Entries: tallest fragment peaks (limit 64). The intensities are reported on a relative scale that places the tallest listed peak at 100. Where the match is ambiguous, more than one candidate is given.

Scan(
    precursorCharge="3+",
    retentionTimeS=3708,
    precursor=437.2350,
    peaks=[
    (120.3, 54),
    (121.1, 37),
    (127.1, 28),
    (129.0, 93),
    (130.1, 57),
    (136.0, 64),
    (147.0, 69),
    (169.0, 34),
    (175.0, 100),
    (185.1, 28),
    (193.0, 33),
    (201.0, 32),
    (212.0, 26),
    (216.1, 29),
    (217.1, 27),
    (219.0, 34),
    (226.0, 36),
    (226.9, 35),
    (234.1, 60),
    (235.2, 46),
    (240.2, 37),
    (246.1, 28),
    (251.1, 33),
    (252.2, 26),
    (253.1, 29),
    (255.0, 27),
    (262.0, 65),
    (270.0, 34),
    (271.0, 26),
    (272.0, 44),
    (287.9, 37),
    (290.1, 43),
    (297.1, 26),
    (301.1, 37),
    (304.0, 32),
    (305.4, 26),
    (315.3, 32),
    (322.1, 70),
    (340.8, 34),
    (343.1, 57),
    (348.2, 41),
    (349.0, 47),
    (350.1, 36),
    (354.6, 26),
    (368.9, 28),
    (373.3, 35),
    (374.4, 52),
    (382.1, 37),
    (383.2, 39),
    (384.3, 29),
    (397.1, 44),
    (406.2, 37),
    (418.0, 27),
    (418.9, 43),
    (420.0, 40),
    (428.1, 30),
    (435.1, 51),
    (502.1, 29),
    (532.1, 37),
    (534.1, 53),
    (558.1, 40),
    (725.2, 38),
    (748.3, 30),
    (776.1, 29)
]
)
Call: VFREPFVSNSK
Assignment confidence: 99%
Formula: C60H92N16O17 | Theoretical neutral mass: 1308.6826 Da | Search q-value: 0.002 | Protein's organism: Homo sapiens
Interpreted peaks: {"y1-H2O": 129.0, "y1": 147.0, "y2-H2O": 216.1, "a2": 219.0, "y2": 234.1, "b5(2+)": 315.3, "y3": 348.2, "y4-NH3": 418.0, "y4": 435.1, "y9(2+) or b4": 532.1, "y5": 534.1}

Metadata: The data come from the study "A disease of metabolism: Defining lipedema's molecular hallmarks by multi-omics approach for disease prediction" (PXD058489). This one is from Homo sapiens. Recorded for this sample: run type: fraction series; material: subcutaneous adipose tissue; fraction: gel slice 1. The protease used was trypsin. The experiment used Orbitrap Fusion Lumos as its mass spectrometer. The fragment scans are low resolution (about ±0.5 m/z).